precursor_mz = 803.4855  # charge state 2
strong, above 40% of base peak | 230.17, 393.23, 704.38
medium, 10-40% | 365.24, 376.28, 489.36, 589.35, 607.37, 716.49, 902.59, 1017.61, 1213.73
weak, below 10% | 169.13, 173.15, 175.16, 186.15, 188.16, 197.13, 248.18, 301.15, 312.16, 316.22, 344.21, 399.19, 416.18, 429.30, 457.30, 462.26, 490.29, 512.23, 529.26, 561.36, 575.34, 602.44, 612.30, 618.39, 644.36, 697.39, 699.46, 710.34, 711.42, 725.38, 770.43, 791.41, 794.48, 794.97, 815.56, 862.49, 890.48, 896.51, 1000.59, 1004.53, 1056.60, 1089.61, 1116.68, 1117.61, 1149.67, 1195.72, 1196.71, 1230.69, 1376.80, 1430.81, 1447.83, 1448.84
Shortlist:
* (tmt)-NIPVLETAYK(tmt) [low]
Observed mass: 1604.956 Da
Peak identities: 376.28 y1, 711.42 y4, 1149.67 y8, 575.34 y8²⁺, 344.21 b1, 457.30 b2, 1230.69 b9, 316.22 a1, 429.30 a2, 794.48 precursor-H2O²⁺, 794.97 precursor-NH3²⁺, 230.17 whole tag

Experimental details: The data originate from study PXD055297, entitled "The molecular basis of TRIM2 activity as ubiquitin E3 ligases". Species in the dataset: Homo sapiens and Mus musculus. The proteins had been digested by trypsin. Frag. method: HCD.